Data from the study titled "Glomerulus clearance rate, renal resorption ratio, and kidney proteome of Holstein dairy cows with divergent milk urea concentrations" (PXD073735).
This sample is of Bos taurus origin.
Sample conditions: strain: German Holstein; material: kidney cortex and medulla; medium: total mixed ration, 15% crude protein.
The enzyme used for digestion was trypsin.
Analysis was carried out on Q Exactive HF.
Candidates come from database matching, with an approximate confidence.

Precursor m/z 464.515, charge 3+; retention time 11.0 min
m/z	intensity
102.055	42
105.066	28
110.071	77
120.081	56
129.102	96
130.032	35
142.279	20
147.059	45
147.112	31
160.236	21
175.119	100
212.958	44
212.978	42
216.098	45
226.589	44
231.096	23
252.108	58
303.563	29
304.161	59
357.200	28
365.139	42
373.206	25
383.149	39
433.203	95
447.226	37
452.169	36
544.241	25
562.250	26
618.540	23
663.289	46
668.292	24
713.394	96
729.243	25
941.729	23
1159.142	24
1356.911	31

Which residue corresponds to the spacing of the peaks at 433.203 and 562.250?
The residue matching the gap of 129.047 is glutamate (E), residue mass 129.043.

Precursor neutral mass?
With 1.00728 as the proton mass, (m/z − 1.00728) × 3 = 1390.523 Da.

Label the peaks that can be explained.
175.119 y1 +R; 304.161 y2 +E; 433.203 y3 +E; 562.250 y4 +E; 663.289 y5 +T; 252.108 b2 +HN; 383.149 b3 +M; 729.243 b6 +C[Propionamide]GD; 365.139 b3-H2O; 102.055 E immonium; 110.071 H immonium

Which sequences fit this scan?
{"HNMC[Propionamide]GDTEEER": 0.99}

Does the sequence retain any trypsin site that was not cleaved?
Zero missed sites.

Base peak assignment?
At m/z 175.119 the ion is y1, which denotes the last residue (R), charge 1+.